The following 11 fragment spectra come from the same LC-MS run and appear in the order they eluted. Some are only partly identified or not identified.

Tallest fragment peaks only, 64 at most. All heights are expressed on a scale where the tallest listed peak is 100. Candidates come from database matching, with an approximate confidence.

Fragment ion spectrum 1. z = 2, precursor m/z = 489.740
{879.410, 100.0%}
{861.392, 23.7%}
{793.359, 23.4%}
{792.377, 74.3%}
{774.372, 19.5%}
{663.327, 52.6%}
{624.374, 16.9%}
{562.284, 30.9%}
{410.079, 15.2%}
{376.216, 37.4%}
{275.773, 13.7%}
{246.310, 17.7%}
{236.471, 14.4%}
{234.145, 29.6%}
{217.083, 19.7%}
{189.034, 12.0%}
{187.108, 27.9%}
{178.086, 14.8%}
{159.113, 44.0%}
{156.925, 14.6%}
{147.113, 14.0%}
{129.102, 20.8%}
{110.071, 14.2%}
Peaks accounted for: 147.113 = y1 | 234.145 = y2 | 376.216 = y4 | 562.284 = y6 | 663.327 = y7 | 792.377 = y8 | 879.410 = y9 | 187.108 = b2 | 129.102 = y1-H2O | 774.372 = y8-H2O | 861.392 = y9-H2O | 159.113 = a2 | 217.083 = internal-SE
ID: VSETADAASK
Chance of being right: 0.99
Protein: LEA5 (RvY_18026-1, A0A1D1W653)

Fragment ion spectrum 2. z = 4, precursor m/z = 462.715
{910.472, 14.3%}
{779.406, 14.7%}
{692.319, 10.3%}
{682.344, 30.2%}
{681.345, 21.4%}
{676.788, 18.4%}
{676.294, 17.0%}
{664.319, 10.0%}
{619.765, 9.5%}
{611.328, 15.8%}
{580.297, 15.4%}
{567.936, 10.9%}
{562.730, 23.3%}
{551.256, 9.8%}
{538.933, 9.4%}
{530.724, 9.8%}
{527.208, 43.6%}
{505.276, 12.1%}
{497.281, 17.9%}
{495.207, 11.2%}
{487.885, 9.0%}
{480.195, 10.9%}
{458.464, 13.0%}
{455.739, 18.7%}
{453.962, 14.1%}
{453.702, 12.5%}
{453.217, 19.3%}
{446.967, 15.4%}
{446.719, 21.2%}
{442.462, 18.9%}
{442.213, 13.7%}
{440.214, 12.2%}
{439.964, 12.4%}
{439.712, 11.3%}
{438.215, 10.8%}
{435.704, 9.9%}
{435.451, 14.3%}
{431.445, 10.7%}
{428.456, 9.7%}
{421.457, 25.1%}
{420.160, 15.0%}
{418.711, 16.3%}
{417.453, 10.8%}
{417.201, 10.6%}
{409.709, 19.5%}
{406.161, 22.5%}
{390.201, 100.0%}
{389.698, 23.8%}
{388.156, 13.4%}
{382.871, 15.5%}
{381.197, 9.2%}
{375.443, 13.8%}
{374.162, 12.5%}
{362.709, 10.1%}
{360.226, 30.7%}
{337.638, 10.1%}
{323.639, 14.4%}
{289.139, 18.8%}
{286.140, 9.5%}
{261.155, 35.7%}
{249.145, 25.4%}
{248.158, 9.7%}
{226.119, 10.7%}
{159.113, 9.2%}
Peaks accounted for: 261.155 = y2 | 360.226 = y3 | 497.281 = y4 | 249.145 = y4²⁺ | 611.328 = y5 | 362.709 = y6²⁺ | 910.472 = y8 | 455.739 = y8²⁺ | 505.276 = y9²⁺ | 382.871 = y10³⁺ | 681.345 = y13²⁺ | 375.443 = y14⁴⁺ | 420.160 = b8²⁺ | 527.208 = b10²⁺ | 562.730 = b11²⁺ | 676.294 = b13²⁺ | 446.719 = precursor-CH4SO⁴⁺ | 458.464 = precursor-NH3⁴⁺ | 286.140 = internal-VDA | 446.967 = precursor-CH4SO⁴⁺ isotope
ID: M(ox)SDHGGTHVDALNHVNK
Chance of being right: 0.99
Protein: Cyclase (RvY_06251-1, A0A1D1UYF9)

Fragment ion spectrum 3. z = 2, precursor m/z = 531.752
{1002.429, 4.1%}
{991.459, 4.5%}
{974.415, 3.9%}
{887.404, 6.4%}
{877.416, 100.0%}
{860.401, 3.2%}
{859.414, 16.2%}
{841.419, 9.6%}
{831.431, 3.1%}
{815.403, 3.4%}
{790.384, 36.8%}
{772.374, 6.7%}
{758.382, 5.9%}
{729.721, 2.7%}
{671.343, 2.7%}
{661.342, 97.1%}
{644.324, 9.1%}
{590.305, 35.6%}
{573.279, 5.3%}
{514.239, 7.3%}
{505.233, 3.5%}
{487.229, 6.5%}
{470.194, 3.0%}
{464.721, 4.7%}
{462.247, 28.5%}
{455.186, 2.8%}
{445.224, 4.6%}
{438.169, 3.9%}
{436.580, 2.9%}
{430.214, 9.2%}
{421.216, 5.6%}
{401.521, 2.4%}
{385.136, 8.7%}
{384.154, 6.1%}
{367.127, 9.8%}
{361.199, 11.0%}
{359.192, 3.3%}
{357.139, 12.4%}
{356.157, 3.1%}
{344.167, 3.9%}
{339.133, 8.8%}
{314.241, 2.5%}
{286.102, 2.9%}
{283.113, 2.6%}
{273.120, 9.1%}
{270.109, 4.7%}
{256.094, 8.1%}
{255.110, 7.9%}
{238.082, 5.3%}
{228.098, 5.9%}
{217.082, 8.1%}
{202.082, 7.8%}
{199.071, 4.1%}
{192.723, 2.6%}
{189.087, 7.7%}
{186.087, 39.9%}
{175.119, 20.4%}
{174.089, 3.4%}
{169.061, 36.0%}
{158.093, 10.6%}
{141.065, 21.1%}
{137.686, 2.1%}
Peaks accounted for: 175.119 = y1 | 361.199 = y2 | 462.247 = y3 | 590.305 = y4 | 661.342 = y5 | 790.384 = y6 | 877.416 = y7 | 991.459 = y8 | 186.087 = b2 | 273.120 = b3 | 445.224 = y3-NH3 | 573.279 = y4-NH3 | 772.374 = y6-H2O | 859.414 = y7-H2O | 487.229 = y8-H2O²⁺ | 169.061 = b2-NH3 | 255.110 = b3-H2O | 256.094 = b3-NH3 | 384.154 = b4-H2O | 385.136 = b4-NH3 | 455.186 = b5-H2O | 158.093 = a2 | 174.089 = internal-NS-CO | 189.087 = internal-SE-CO | 199.071 = internal-SE-H2O | 202.082 = internal-NS | 217.082 = internal-SE
ID: ANSEAQTWR
Chance of being right: 0.99
Protein: Myosin heavy chain (RvY_17692, A0A1D1W301)

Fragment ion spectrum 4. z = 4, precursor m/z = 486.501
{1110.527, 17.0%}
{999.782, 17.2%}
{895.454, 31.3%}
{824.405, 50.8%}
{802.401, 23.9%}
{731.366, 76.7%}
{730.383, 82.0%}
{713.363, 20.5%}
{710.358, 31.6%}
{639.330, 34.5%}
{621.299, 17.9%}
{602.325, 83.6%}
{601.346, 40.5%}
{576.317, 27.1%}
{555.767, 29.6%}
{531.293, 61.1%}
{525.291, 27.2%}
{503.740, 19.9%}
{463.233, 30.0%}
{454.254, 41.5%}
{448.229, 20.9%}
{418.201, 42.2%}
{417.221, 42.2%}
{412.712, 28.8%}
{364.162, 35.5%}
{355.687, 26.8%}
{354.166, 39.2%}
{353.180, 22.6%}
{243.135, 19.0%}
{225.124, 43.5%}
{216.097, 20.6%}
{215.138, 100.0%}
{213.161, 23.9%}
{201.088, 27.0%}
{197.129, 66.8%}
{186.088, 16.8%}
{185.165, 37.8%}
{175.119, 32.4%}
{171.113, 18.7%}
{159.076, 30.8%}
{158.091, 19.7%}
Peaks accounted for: 175.119 = y1 | 454.254 = y4 | 525.291 = y5 | 639.330 = y6 | 710.358 = y7 | 355.687 = y7²⁺ | 824.405 = y8 | 412.712 = y8²⁺ | 895.454 = y9 | 448.229 = y9²⁺ | 1110.527 = y11 | 555.767 = y11²⁺ | 159.076 = b2 | 621.299 = b6 | 158.091 = y1-NH3 | 503.740 = y10-NH3²⁺ | 364.162 = internal-PEH | 463.233 = internal-PEHV | 576.317 = internal-PEHVI
ID: ASPEHVIVSQANANAHAAR
Chance of being right: 0.99
Protein: ATP-dependent RNA helicase (RvY_07950-1, A0A1D1V442)

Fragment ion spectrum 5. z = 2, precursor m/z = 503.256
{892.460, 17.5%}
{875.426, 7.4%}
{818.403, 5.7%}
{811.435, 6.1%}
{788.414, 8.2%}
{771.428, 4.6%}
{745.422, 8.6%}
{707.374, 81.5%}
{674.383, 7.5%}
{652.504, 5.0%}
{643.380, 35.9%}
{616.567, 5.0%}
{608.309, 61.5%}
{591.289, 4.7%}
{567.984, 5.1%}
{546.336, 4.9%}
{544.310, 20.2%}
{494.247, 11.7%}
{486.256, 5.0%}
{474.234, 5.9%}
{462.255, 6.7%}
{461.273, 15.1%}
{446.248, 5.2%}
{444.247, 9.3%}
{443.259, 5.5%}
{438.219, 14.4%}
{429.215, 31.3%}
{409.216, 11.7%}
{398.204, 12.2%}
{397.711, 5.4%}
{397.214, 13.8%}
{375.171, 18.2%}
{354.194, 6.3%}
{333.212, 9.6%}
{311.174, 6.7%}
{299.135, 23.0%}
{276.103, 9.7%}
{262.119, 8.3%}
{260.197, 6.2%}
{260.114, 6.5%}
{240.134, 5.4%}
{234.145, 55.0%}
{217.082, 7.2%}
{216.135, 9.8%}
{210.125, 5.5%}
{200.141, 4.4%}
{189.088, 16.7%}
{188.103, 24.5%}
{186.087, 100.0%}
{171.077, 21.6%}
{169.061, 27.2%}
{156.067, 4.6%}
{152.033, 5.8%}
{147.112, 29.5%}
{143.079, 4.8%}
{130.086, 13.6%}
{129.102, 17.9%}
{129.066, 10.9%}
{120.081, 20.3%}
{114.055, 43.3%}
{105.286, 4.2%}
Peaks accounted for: 147.112 = y1 | 234.145 = y2 | 333.212 = y3 | 461.273 = y4 | 608.309 = y5 | 707.374 = y6 | 354.194 = y6²⁺ | 892.460 = y8 | 114.055 = b1 | 171.077 = b2 | 299.135 = b3 | 398.204 = b4 | 129.102 = y1-H2O | 130.086 = y1-NH3 | 216.135 = y2-H2O | 443.259 = y4-H2O | 444.247 = y4-NH3 | 544.310 = y5-CH4SO | 643.380 = y6-CH4SO | 818.403 = y7-NH3 | 409.216 = y7-H2O²⁺ | 875.426 = y8-NH3 | 438.219 = y8-NH3²⁺ | 143.079 = a2 | 494.247 = precursor-H2O²⁺ | 186.087 = internal-GQ | 276.103 = internal-M(ox)Q | 375.171 = internal-QVM(ox)
ID: (ac)-AGQVM(ox)QVSK
Chance of being right: 0.99
Protein: 40S ribosomal protein S3 (RvY_17548-1, A0A1D1W2T8)

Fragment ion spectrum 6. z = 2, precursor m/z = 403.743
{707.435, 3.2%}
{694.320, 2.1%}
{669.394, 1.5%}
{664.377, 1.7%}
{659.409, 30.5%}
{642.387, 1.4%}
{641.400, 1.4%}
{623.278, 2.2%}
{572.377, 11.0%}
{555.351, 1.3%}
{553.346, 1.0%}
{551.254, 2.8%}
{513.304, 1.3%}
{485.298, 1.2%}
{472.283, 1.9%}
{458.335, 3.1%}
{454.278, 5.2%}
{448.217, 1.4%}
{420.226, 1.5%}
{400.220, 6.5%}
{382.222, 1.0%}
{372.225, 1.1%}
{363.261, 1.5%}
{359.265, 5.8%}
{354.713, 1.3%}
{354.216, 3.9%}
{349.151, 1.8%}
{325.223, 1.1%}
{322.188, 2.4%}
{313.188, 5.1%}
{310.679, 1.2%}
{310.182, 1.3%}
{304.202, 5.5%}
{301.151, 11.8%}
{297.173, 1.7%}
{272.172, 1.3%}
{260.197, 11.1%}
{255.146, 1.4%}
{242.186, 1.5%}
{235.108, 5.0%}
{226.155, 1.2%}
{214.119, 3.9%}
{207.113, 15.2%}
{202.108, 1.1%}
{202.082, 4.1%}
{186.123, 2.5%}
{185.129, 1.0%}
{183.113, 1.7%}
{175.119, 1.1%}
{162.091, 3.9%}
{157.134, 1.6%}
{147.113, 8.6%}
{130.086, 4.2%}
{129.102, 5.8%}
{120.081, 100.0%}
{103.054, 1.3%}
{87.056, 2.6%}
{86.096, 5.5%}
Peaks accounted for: 147.113 = y1 | 260.197 = y2 | 359.265 = y3 | 458.335 = y4 | 572.377 = y5 | 659.409 = y6 | 235.108 = b2 | 349.151 = b3 | 448.217 = b4 | 129.102 = y1-H2O | 130.086 = y1-NH3 | 242.186 = y2-H2O | 555.351 = y5-NH3 | 641.400 = y6-H2O | 642.387 = y6-NH3 | 207.113 = a2 | 420.226 = a4 | 186.123 = internal-NV-CO | 202.082 = internal-SN | 214.119 = internal-NV | 301.151 = internal-SNV | 313.188 = internal-NVV | 400.220 = internal-SNVV | 86.096 = immonium L/I | 87.056 = immonium N | 120.081 = immonium F
ID: FSNVVLK
Chance of being right: 0.99
Protein: Small ribosomal subunit protein uS13 (RvY_07609-1, A0A1D1V5E8)

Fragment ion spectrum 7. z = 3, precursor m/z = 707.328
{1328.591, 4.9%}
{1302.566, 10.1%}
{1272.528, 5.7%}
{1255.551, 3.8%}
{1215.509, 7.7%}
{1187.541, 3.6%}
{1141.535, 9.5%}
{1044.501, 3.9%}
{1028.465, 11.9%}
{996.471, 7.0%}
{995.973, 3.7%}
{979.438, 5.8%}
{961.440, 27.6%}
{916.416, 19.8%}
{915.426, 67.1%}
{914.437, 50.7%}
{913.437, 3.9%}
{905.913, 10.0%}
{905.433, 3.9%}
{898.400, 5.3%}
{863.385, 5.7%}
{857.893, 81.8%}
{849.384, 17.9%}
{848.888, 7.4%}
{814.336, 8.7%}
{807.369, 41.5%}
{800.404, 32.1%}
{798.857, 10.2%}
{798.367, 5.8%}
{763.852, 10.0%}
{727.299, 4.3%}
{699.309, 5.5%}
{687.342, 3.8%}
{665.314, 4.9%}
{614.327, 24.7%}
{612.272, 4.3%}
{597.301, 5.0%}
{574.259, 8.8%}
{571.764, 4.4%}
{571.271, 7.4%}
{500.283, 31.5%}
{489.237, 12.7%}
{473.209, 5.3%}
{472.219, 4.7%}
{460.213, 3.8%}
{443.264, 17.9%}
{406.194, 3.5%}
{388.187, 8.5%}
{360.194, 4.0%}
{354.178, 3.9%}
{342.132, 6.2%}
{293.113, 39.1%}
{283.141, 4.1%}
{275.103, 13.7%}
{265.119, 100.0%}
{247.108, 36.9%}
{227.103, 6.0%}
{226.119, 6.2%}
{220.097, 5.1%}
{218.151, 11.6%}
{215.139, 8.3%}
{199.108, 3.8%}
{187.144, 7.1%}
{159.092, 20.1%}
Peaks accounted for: 218.151 = y2 | 443.264 = y4 | 500.283 = y5 | 614.327 = y6 | 800.404 = y7 | 915.426 = y8 | 1141.535 = y10 | 571.271 = y10²⁺ | 763.852 = y13²⁺ | 807.369 = y14²⁺ | 857.893 = y15²⁺ | 914.437 = y16²⁺ | 995.973 = y17²⁺ | 293.113 = b2 | 406.194 = b3 | 979.438 = b8 | 597.301 = y6-NH3 | 898.400 = y8-NH3 | 798.367 = y14-H2O²⁺ | 798.857 = y14-NH3²⁺ | 848.888 = y15-H2O²⁺ | 849.384 = y15-NH3²⁺ | 905.433 = y16-H2O²⁺ | 905.913 = y16-NH3²⁺ | 275.103 = b2-H2O | 388.187 = b3-H2O | 489.237 = b4-H2O | 961.440 = b8-H2O | 1187.541 = b10-H2O | 1302.566 = b11-H2O | 265.119 = a2 | 187.144 = internal-LT-CO | 199.108 = internal-PE-CO | 215.139 = internal-LT | 226.119 = internal-PQ | 227.103 = internal-PE | 283.141 = internal-GPQ | 342.132 = internal-PED | 354.178 = internal-GPQA | 460.213 = internal-TSDR | 473.209 = internal-SDRN | 159.092 = immonium W | 996.471 = y17²⁺ isotope
ID: EYLTSDRNPEDWNGPQAK
Chance of being right: 0.99
Protein: glutathione transferase (RvY_16447-1, A0A1D1VZB8)

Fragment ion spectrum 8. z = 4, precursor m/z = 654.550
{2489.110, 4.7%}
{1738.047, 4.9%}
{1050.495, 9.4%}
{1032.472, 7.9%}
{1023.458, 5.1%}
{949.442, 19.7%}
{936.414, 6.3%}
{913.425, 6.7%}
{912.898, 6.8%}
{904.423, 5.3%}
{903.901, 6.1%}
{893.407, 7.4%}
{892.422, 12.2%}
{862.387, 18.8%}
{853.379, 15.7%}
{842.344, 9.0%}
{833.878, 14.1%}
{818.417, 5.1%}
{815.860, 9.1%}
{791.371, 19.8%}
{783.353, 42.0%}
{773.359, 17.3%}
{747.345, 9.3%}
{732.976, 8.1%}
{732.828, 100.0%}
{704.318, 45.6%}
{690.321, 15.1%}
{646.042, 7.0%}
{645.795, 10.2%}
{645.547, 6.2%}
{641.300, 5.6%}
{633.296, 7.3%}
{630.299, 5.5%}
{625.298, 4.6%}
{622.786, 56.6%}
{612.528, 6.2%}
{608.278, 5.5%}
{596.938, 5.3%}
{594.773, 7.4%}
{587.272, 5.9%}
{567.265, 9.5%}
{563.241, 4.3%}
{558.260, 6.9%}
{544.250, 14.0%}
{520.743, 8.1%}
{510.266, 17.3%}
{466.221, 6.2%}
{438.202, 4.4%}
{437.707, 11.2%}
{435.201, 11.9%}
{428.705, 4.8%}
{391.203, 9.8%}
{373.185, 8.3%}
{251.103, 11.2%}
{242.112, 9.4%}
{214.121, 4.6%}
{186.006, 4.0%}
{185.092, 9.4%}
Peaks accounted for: 510.266 = y4 | 625.298 = y5 | 391.203 = y6²⁺ | 520.743 = y9²⁺ | 622.786 = y11²⁺ | 704.318 = y12²⁺ | 732.828 = y13²⁺ | 783.353 = y14²⁺ | 833.878 = y15²⁺ | 862.387 = y16²⁺ | 435.201 = b3 | 633.296 = b5 | 690.321 = b6 | 791.371 = b7 | 892.422 = b8 | 949.442 = b9 | 1050.495 = b10 | 936.414 = y8-NH3 | 1023.458 = y9-NH3 | 853.379 = y16-H2O²⁺ | 903.901 = y17-H2O²⁺ | 773.359 = b7-H2O | 437.707 = b8-H2O²⁺ | 438.202 = b8-NH3²⁺ | 466.221 = b9-H2O²⁺ | 1032.472 = b10-H2O | 567.265 = b11-H2O²⁺ | 251.103 = a2 | 373.185 = internal-RDT
ID: DYRPTGTTGTTGYGFSGDRDTSFR
Chance of being right: 0.99
Protein: Uncharacterized protein (RvY_12594-1, A0A1D1VK14)

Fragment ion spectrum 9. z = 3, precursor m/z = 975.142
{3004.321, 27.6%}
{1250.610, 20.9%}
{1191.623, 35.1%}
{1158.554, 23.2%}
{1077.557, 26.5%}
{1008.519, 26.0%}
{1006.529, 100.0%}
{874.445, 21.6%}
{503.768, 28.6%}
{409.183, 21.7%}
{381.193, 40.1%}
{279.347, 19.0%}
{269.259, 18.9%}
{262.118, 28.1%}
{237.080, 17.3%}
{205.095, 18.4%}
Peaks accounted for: 1006.529 = y10 | 503.768 = y10²⁺ | 1077.557 = y11 | 1191.623 = y12 | 205.095 = b2 | 262.118 = b3 | 409.183 = b4 | 381.193 = a4
ID: GFGFVTYGDTSSAETVLNAPPGSHVIDGK
Chance of being right: 0.60

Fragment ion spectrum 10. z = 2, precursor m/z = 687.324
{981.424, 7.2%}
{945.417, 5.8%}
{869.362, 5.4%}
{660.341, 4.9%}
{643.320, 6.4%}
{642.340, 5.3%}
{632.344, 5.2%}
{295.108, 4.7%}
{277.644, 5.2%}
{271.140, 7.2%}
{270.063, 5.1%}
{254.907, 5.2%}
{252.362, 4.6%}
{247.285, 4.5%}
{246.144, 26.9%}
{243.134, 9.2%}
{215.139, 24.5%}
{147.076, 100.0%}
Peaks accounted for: 147.076 = y1 | 246.144 = y2 | 243.134 = b2 | 215.139 = a2 | 271.140 = internal-VGN
ID: EIVGNFM(ox)SSFVQ
Chance of being right: 0.90
Protein: ATP synthase subunit alpha (RvY_01714-1, A0A1D1UHH3)

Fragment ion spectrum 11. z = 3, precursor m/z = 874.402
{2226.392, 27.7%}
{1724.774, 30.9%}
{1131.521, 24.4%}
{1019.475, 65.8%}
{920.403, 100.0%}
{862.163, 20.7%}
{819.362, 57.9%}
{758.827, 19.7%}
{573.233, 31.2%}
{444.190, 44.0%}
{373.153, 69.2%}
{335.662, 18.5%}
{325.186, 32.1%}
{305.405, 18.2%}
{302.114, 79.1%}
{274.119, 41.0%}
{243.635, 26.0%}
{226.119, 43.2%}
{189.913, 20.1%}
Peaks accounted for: 819.362 = y7 | 920.403 = y8 | 1019.475 = y9 | 1724.774 = y15 | 302.114 = b2 | 373.153 = b3 | 444.190 = b4 | 573.233 = b5 | 274.119 = a2 | 226.119 = internal-PQ | 325.186 = internal-PQV
ID: DWAAEPQVSTNQFQVTGEDWQGK
Chance of being right: 0.90
Protein: Small ribosomal subunit protein uS2 (RvY_17830-1, A0A1D1W3J7)

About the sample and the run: The study's record names Ramazzottius varieornatus and Hypsibius exemplaris. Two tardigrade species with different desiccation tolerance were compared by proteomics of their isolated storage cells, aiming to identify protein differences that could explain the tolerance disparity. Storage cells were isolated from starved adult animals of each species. Experimental condition: material: storage cells; treatment: starved 48 h. The digest was prepared with trypsin. Data were collected with HCD fragmentation on Orbitrap Exploris 480.